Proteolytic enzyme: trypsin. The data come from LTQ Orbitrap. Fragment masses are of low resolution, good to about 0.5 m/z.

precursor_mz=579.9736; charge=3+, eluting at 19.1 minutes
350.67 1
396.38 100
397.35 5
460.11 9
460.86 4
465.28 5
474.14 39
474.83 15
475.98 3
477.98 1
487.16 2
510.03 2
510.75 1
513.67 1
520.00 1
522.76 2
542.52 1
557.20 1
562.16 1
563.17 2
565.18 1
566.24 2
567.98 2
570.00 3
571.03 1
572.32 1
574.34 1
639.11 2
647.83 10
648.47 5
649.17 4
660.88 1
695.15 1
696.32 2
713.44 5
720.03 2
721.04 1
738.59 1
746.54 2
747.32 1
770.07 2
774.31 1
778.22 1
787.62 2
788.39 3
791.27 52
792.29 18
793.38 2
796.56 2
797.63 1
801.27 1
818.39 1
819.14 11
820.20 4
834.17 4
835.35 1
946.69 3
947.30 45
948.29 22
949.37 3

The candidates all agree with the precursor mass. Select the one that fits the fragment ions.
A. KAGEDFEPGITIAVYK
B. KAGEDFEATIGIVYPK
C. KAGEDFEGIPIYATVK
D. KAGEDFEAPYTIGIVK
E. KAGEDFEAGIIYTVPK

Option C: KAGEDFEGIPIYATVK.

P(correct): 99%
Peak identities: 396.38 y7^2 | 791.27 y7 | 947.30 b9 | 474.14 b9^2 | 948.29 b9+i | 792.29 y7+i | 834.17 b8 | 522.76 b10^2 | 835.35 b8+i